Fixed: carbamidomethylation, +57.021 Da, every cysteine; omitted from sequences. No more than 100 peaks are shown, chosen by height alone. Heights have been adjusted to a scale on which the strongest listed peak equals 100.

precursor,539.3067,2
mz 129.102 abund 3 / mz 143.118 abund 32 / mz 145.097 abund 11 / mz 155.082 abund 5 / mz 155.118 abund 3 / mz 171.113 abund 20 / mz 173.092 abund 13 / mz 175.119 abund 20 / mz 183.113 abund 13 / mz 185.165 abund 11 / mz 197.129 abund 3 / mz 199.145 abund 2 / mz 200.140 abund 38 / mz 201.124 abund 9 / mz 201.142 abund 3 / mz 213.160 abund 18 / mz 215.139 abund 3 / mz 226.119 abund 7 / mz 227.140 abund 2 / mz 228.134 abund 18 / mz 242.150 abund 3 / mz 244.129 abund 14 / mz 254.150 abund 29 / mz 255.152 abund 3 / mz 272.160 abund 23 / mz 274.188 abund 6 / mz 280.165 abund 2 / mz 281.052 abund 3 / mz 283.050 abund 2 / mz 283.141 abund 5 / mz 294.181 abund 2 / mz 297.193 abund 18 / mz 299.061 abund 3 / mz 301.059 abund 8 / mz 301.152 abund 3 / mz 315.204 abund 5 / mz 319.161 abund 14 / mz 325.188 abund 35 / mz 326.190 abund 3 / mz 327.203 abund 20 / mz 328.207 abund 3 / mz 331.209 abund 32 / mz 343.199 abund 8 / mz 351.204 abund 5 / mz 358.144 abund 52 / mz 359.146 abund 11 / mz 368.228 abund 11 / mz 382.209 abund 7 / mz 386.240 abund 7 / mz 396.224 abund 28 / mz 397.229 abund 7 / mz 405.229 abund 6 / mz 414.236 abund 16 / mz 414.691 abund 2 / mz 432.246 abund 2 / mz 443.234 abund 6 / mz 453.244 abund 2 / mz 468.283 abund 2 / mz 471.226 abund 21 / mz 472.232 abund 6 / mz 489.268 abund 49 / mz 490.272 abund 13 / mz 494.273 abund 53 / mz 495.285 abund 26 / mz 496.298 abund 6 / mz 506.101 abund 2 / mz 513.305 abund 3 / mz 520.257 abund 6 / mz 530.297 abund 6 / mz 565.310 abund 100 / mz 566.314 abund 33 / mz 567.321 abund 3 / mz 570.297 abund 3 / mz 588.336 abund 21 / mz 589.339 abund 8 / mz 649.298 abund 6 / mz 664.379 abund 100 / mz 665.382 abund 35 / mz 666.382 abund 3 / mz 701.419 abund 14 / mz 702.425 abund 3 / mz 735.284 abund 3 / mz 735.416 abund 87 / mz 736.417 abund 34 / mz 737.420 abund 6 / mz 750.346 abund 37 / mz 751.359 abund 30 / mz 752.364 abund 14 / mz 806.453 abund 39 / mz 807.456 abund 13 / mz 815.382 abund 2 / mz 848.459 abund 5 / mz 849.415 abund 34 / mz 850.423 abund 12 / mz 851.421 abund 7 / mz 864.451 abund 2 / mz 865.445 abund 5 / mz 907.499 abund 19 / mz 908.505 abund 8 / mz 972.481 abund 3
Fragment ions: [(175.12, "y(1)+"), (274.19, "y(2)+"), (331.21, "y(3)+"), (494.27, "y(4)+"), (565.31, "y(5)+"), (664.38, "y(6)+"), (735.42, "y(7)+"), (806.45, "y(8)+"), (907.50, "y(9)+"), (171.11, "b(2)+"), (272.16, "b(3)+"), (343.20, "b(4)+"), (414.24, "b(5)+"), (513.31, "b(6)+"), (254.15, "b(3)-H2O+"), (325.19, "b(4)-H2O+"), (396.22, "b(5)-H2O+"), (143.12, "a(2)+"), (315.20, "a(4)+"), (386.24, "a(5)+"), (530.30, "prec-H2O++"), (145.10, "internal TA-CO"), (155.08, "internal TA-H2O"), (173.09, "internal TA"), (197.13, "internal LT-H2O"), (215.14, "internal LT"), (226.12, "internal TAA-H2O"), (242.15, "internal AAV"), (244.13, "internal TAA"), (255.15, "b(3)-H2O+ isotope"), (326.19, "b(4)-H2O+ isotope"), (397.23, "b(5)-H2O+ isotope"), (566.31, "y(5)+ isotope"), (567.32, "y(5)+ 2nd isotope"), (665.38, "y(6)+ isotope"), (666.38, "y(6)+ 2nd isotope"), (736.42, "y(7)+ isotope"), (737.42, "y(7)+ 2nd isotope"), (807.46, "y(8)+ isotope"), (908.51, "y(9)+ isotope")]
Possible sequences:
  GLTAAVAYGVR 99%
Bonds covered: 9 of 10
Organism: Homo sapiens
Neutral mass: 1076.599 Da

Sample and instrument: The material is from Homo sapiens. Fragment ions were generated by HCD.